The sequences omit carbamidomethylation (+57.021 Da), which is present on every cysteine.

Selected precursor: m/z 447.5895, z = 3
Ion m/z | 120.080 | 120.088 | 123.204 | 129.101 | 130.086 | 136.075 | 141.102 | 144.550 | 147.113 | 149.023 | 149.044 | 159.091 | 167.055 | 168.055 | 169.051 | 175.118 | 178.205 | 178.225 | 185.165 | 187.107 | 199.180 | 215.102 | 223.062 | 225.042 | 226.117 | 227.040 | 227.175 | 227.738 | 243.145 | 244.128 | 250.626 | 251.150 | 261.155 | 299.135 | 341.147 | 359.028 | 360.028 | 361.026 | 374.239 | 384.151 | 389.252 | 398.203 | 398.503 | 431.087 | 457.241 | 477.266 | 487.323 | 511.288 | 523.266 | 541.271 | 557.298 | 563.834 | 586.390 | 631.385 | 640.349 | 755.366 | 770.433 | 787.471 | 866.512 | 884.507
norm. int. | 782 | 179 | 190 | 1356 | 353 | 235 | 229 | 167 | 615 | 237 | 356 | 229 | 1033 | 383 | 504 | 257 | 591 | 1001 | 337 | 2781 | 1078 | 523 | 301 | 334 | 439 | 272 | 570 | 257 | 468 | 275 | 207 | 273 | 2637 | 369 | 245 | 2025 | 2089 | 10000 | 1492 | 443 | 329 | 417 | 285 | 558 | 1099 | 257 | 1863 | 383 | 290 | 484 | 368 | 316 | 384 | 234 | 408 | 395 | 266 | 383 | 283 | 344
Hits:
#1 DVK(gg)PSNVLINK, probability 0.99
Formula: C58H101N17O19
Theoretical neutral mass: 1339.7460 Da
Precursor mass error: +0.5 ppm
Bonds covered: 8 of 10
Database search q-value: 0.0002
Protein match: Dual specificity mitogen-activated protein kinase kinase 3 (MAP2K3, P46734)
Protein positions: 190-200
Taxon: Homo sapiens
Order not shown by the fragments: D1-V2, S5-N6
Fragment ions:
- 187.107: a2
- 261.155: y2
- 487.323: y4
- 374.239: y3
- 129.101: y1-H2O
- 457.241: b3
- 147.113: y1
- 215.102: b2
- 541.271: int K(gg)PSN
- 243.145: y2-H2O
- 398.203: int PSNV
- 755.366: b6
- 586.390: y5
- 511.288: int PSNVL
- 787.471: y7
- 299.135: int PSN
- 130.086: y1-NH3
- 563.834: y9²⁺
- 866.512: y8-H2O
- 244.128: y2-NH3
- 770.433: y7-NH3

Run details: Sample source (organism): Homo sapiens. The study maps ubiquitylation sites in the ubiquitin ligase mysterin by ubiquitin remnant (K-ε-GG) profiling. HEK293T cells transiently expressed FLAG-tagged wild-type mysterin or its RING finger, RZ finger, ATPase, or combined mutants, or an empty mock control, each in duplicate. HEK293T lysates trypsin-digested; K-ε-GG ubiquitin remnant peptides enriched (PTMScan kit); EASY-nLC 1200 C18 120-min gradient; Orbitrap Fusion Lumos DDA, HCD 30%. Experimental condition: strain: HEK293T; material: cells; genotype: mysterin RING finger and RZ finger mutant (H4014N/H4509A) overexpression; extract: K-ε-GG ubiquitin remnant peptide enrichment. The protein sample was treated with trypsin for digestion. Setup: Orbitrap Fusion Lumos, HCD.